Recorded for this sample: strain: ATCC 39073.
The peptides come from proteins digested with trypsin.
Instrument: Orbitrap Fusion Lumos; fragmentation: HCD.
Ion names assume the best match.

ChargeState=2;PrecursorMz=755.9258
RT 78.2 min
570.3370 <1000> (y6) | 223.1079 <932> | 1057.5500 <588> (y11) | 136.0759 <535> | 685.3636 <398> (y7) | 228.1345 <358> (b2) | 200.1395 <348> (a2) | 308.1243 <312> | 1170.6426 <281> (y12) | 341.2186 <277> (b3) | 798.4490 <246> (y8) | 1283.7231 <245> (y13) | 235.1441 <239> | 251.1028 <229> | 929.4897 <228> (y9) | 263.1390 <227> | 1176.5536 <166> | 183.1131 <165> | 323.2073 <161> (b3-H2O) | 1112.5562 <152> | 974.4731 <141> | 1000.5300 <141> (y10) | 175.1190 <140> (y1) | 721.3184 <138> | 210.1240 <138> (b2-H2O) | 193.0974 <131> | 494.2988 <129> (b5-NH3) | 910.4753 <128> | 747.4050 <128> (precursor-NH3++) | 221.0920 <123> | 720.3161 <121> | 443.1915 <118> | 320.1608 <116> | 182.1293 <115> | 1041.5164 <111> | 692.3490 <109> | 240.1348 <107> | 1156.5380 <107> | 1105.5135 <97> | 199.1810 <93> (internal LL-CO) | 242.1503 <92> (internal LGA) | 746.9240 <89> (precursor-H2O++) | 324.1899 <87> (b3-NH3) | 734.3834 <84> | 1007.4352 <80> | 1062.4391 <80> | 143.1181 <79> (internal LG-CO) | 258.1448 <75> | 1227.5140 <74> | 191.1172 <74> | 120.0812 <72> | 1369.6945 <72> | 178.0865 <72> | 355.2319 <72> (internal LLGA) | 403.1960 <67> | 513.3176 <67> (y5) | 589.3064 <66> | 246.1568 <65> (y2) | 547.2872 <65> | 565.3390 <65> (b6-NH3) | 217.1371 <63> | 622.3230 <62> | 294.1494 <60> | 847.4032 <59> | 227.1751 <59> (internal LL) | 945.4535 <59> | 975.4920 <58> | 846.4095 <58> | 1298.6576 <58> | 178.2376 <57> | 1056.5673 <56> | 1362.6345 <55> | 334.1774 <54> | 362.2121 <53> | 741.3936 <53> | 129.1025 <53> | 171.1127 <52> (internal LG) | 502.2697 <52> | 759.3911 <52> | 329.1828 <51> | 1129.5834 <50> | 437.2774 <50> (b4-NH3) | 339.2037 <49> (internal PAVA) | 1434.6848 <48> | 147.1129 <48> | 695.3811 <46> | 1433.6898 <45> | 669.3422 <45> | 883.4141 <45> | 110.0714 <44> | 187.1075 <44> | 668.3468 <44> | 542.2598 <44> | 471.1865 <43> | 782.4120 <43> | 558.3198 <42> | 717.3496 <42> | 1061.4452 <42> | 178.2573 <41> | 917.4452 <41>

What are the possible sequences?
* QVLLGAMIN(+0.98)GPAVAR | confident, 99%

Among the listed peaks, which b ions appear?
b2 and b3.